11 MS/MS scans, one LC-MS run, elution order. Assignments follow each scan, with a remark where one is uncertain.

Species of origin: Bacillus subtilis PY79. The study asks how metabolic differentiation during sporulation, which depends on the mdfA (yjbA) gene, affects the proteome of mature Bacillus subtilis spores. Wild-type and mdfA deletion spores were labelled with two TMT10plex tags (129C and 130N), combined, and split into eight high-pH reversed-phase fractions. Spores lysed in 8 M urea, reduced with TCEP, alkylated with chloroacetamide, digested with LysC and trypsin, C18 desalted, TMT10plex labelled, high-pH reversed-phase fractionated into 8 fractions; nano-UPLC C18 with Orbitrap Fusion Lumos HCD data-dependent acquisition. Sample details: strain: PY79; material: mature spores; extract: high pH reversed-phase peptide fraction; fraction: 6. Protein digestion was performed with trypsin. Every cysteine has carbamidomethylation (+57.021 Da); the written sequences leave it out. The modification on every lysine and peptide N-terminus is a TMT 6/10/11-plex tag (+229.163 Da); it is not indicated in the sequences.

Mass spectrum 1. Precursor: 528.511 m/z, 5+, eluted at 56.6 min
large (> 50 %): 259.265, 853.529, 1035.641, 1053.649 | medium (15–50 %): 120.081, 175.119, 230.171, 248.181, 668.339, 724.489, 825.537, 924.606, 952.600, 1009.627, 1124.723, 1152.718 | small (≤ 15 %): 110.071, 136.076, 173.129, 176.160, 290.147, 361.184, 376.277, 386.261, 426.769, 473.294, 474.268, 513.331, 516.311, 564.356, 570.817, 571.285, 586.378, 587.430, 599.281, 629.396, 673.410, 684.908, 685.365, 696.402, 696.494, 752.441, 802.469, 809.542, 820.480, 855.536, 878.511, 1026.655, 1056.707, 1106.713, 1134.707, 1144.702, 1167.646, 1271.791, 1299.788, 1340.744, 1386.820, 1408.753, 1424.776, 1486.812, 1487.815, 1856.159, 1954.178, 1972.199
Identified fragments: Imm-H at 110.071, Imm-F at 120.081, y1 at 175.119, cleaved tag at 230.171, y2 at 290.147, y3 at 361.184, int(KD) at 473.294, y4 at 474.268, y8-NH3 2+ at 570.817, y5-NH3 at 571.285, int(IKD) at 586.378, b1 at 587.430, y6-NH3 at 668.339, b8 2+ at 684.908, y6 at 685.365, a2 at 696.494, b2 at 724.489, a3 at 825.537, b3 at 853.529, a4 at 924.606, b4 at 952.600, b5-H2O at 1035.641, b5 at 1053.649, a6 at 1124.723, b6-H2O at 1134.707, b6 at 1152.718, a7 at 1271.791, b7 at 1299.788, b11 at 1954.178
Possible identities:
1) KHEVTVFS(-18.01)IKDPNLADR (moderate)
2) KHEVTVFSIKD(-18.01)PNLADR (very weak)
Measured neutral mass: 2637.519 Da

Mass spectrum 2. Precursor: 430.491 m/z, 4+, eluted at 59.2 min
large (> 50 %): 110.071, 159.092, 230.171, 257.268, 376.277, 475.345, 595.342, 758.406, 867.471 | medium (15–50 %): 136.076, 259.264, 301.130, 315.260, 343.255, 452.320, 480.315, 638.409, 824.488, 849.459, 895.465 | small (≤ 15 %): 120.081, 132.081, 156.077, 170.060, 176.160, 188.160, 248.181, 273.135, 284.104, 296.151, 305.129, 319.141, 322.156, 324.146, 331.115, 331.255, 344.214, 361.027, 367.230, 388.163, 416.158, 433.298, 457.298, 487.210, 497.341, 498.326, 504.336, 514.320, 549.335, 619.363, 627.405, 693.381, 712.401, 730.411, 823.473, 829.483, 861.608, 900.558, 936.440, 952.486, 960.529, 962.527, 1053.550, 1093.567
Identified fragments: Imm-H at 110.071, Imm-Y at 136.076, Imm-W at 159.092, cleaved tag at 230.171, int(YH-CO) at 273.135, int(HW-CO) at 296.151, int(YH) at 301.130, a1 at 315.260, int(HW) at 324.146, b1 at 343.255, y1 at 376.277, int(HN(+0.98)Y) at 416.158, a2 at 452.320, y2 at 475.345, b2 at 480.315, int(YHW) at 487.210, b3 at 595.342, y3 at 638.409, a4 at 730.411, b4 at 758.406, y4 at 824.488, a5 at 867.471, b5 at 895.465
Possible identities:
1) LHN(+0.98)YHWYVK (very strong)
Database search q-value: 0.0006 | Measured neutral mass: 1717.935 Da

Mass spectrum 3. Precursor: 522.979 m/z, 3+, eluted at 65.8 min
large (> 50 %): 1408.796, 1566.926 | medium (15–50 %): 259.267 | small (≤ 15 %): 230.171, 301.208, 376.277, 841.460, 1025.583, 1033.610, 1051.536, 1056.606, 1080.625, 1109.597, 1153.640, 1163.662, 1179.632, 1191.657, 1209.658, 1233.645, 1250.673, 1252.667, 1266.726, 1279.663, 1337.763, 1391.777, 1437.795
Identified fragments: cleaved tag at 230.171, b1 at 301.208, y1 at 376.277, y6 at 841.460, y8 at 1025.583, y9 at 1153.640, a10 at 1163.662, b10 at 1191.657, y10 at 1266.726, p at 1566.926
Possible identities:
1) ALQALGLGSEK + a sodium ion in place of a proton (+21.982 Da) (site open) (weak)
Measured neutral mass: 1565.915 Da

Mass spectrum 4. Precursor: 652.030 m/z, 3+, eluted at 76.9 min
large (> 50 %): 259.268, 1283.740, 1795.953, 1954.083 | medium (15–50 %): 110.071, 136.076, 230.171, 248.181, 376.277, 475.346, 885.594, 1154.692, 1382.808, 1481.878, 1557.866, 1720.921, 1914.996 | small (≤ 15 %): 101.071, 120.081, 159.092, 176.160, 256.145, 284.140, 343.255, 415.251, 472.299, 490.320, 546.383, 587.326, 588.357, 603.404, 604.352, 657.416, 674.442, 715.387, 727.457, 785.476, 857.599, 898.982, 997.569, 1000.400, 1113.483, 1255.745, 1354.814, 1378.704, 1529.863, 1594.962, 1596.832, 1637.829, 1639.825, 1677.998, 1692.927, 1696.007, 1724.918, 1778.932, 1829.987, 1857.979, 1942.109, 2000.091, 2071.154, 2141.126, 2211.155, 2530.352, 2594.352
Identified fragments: no ion series assigned
Possible identities: unidentified
Measured neutral mass: 1953.068 Da

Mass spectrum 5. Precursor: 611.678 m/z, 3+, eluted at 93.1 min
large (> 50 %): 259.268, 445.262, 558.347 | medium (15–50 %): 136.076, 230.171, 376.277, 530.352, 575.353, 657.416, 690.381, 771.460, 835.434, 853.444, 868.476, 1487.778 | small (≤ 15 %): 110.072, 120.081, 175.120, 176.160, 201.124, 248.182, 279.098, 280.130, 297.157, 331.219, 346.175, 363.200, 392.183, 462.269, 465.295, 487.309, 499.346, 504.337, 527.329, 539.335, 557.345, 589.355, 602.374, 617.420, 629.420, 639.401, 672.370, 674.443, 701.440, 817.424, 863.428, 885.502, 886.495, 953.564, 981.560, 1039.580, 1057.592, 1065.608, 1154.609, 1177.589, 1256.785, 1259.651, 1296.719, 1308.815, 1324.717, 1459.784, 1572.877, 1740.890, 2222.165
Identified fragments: Imm-Y at 136.076, y1 at 175.120, cleaved tag at 230.171, b1 at 331.219, y3-NH3 at 346.175, y3 at 363.200, b2 at 445.262, y4 at 462.269, a3 at 530.352, y5-H2O at 557.345, b3 at 558.347, y5 at 575.353, a4 at 629.420, b4-H2O at 639.401, b4 at 657.416, y6 at 672.370, b5 at 771.460, y7-H2O at 817.424, y7 at 835.434, b6-NH3 at 868.476, b6 at 885.502, b7-NH3 at 981.560
Possible identities:
1) TNLVNNIYN(-17.03)LVSTR (moderate)
Measured neutral mass: 1832.012 Da

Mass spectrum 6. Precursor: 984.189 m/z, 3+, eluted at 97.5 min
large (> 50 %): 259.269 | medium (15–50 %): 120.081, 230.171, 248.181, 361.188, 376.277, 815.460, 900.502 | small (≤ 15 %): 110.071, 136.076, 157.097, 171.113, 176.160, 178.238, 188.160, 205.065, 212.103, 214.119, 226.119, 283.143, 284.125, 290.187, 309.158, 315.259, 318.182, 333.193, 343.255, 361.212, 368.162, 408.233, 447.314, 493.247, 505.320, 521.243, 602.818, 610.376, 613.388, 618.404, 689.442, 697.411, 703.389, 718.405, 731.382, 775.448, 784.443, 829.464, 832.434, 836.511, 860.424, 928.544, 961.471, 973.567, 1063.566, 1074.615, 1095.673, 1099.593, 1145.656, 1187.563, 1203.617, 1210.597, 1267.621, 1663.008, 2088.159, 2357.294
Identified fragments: Imm-Y at 136.076, int(PGG) at 212.103, int(GVG) at 214.119, cleaved tag at 230.171, a1 at 315.259, b1 at 343.255, y1 at 376.277, y7 2+ at 408.233, b4 at 613.388, y6 at 718.405, y7 at 815.460, b6 at 829.464, b7 at 900.502, y8 at 928.544, b8 at 1063.566, b10-CH4SO at 1203.617, b9 at 1210.597, b10 at 1267.621
Possible identities:
1) IQAASEAYM(+15.99)GLVESGVGLIPGGGGNK selected as M+1 (strong)
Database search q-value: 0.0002 | Measured neutral mass: 2949.545 Da (M+1 peak)
Another precursor seems to contribute: MCPIETPEGPNIGLINSLSSYAK/3 at m/z 983.85, with y2 at 447.314, b2 at 521.243, y3 at 610.376, y4 at 697.411, b4 at 731.382, y5 at 784.443, b5 at 860.424, b6 at 961.471, b8 at 1187.563

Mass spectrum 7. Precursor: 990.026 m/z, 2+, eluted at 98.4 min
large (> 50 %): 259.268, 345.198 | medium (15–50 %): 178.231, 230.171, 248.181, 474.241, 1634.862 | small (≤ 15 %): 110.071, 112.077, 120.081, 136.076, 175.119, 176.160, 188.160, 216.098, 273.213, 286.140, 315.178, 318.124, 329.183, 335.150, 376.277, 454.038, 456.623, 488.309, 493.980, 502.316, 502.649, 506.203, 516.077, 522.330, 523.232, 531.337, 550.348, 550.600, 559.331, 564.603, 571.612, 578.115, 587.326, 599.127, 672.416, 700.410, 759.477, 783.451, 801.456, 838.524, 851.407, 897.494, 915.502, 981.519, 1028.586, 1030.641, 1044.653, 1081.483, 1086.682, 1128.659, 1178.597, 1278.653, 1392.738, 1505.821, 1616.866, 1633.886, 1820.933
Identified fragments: y1 at 175.119, cleaved tag at 230.171, y2-NH3 at 318.124, int(ITN) at 329.183, y2 at 335.150, b1 at 345.198, b2 at 474.241, y4-NH3 at 506.203, y4 at 523.232, a3 at 559.331, b3 at 587.326, a4 at 672.416, b4 at 700.410, b5-H2O at 783.451, b5 at 801.456, y7 at 851.407, b6-H2O at 897.494, b6 at 915.502, b7 at 1028.586, y11 at 1278.653
Possible identities:
1) N(+0.98)ELITNLVNTLSTCR selected as M+1 (strong)
2) N(+0.98)ELITNLVN(+0.98)TLSTCR (very weak)
Measured neutral mass: 1978.037 Da (M+1 peak)

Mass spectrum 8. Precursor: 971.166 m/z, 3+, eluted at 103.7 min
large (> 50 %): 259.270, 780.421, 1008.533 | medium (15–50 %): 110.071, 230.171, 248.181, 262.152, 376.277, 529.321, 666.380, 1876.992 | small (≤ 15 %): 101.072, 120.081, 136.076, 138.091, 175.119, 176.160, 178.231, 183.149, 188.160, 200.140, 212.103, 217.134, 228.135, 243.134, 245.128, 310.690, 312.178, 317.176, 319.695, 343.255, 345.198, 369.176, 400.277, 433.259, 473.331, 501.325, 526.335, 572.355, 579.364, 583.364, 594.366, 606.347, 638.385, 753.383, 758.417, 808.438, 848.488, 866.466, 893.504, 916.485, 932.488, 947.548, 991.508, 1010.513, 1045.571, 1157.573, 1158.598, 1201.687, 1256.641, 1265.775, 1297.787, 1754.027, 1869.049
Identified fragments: Imm-Q at 101.072, Imm-H at 110.071, Imm-F at 120.081, y1 at 175.119, cleaved tag at 230.171, y2 at 312.178, b3 at 606.347, b4 at 753.383, b5 at 866.466, y8 at 1010.513, y9 at 1157.573, y10 at 1256.641
Possible identities:
1) TFQM(+15.99)LNNTTPFLVFLQQEAEHR selected as M+2 (moderate)
2) TFQM(+15.99)LNN(+0.98)TTPFLVFLQQEAEHR selected as M+1 (very weak)
Measured neutral mass: 2910.476 Da (M+2 peak)

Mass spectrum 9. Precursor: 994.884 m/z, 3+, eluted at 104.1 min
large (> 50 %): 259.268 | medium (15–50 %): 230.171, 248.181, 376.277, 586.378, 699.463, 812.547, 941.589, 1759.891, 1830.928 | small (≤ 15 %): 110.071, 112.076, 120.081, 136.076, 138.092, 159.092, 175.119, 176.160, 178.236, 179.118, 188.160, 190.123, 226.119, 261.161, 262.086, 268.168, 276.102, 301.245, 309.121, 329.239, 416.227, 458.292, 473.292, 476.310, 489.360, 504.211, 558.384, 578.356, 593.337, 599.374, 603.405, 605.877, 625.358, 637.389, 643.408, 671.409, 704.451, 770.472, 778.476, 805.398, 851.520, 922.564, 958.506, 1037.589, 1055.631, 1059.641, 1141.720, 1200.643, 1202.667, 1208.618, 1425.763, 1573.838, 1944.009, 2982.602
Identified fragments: Imm-F at 120.081, Imm-Y at 136.076, cleaved tag at 230.171, y1 at 376.277, b3 at 473.292, y2 at 489.360, int(IENM(+15.99)) at 504.211, a4 at 558.384, b4 at 586.378, y3 at 603.405, b5 at 699.463, y4 at 704.451, b6 at 812.547, y5 at 851.520, y6 at 922.564, b7 at 941.589, y7 at 1037.589, b8 at 1055.631, y8 at 1200.643, b9 at 1202.667, y10 at 1425.763
Possible identities:
1) SVGLIIENM(+15.99)QLLPQYDAFTNLK selected as M+1 (strong)
2) SVGLIIENM(+15.99)Q(+0.98)LLPQYDAFTNLK (very weak)
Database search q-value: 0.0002 | Measured neutral mass: 2981.630 Da (M+1 peak)

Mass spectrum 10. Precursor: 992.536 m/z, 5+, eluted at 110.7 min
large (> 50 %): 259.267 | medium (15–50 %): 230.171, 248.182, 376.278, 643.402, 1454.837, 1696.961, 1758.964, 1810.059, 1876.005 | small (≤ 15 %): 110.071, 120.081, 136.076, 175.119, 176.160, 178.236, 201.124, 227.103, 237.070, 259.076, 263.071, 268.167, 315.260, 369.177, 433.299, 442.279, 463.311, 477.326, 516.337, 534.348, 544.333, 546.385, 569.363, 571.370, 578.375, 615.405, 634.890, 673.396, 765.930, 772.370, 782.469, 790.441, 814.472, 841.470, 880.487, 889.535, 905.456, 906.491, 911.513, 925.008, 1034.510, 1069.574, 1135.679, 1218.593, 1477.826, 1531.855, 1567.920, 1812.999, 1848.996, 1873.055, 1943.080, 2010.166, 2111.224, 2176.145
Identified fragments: Imm-F at 120.081, cleaved tag at 230.171, a1 at 315.260, y1 at 376.278, y2 at 477.326, a3 at 516.337, b3 at 544.333, int(GPGK) at 569.363, y3 at 578.375, a4 at 615.405, y7 2+ at 634.890, b4 at 643.402, y5 at 782.469, b5 at 790.441, b6-CH4SO at 841.470, y6 at 911.513, b7 at 1034.510, b9-H2O at 1218.593, y9 at 1454.837, y10 at 1567.920, y11 at 1696.961, y12 at 1810.059, b14 at 1876.005, y14 at 2010.166, y15 at 2111.224
Possible identities:
1) INSVM(+15.99)DETTAGPGKPFGEGVNASLTSLLELGEKEGFTTK selected as M+1 (moderate)
2) INSVM(+15.99)DETTAGPGKPFGEGVN(+0.98)ASLTSLLELGEKEGFTTK (very weak)
Measured neutral mass: 4957.644 Da (M+1 peak)

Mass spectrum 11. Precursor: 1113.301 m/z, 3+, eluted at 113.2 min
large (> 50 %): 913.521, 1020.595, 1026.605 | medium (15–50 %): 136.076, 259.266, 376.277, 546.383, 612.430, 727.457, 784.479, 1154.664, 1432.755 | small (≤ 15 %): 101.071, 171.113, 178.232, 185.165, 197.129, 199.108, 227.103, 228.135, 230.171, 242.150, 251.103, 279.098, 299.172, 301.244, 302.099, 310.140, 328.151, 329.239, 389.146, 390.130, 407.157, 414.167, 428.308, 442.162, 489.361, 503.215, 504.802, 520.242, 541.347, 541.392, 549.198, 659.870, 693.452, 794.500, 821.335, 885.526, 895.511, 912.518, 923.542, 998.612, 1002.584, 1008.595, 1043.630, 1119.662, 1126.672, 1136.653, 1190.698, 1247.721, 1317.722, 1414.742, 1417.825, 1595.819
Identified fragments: Imm-Q at 101.071, Imm-Y at 136.076, int(IG) at 171.113, int(VP) at 197.129, int(PE-CO) at 199.108, int(PE) at 227.103, int(GLG) at 228.135, cleaved tag at 230.171, int(LQ) at 242.150, int(YD-CO) at 251.103, int(YD) at 279.098, int(GLGA) at 299.172, a1 at 301.244, int(N(+0.98)GE) at 302.099, int(PET-H2O) at 310.140, int(PET) at 328.151, b1 at 329.239, y1 at 376.277, int(QYD) at 407.157, b2 at 428.308, int(YDY) at 442.162, y2 at 489.361, int(LQYD) at 520.242, b3 at 541.392, y3 at 546.383, b4 at 612.430, y4 at 693.452, b5 at 727.457, b6 at 784.479, y5 at 794.500, a7 at 885.526, b7-H2O at 895.511, b7 at 913.521, y6 at 923.542, a8 at 998.612, y7-H2O at 1002.584, b8-H2O at 1008.595, y7 at 1020.595, b8 at 1026.605, y8 at 1119.662, a9 at 1126.672, b9-H2O at 1136.653, b9 at 1154.664, y9 at 1190.698, y10 at 1247.721, b10 at 1317.722, b11-H2O at 1414.742, y12 at 1417.825, b11 at 1432.755, b12 at 1595.819
Possible identities:
1) VVLAN(+0.98)GELQYDYLVIGLGAVPETFGIK (very strong)
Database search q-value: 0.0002 | Measured neutral mass: 3336.881 Da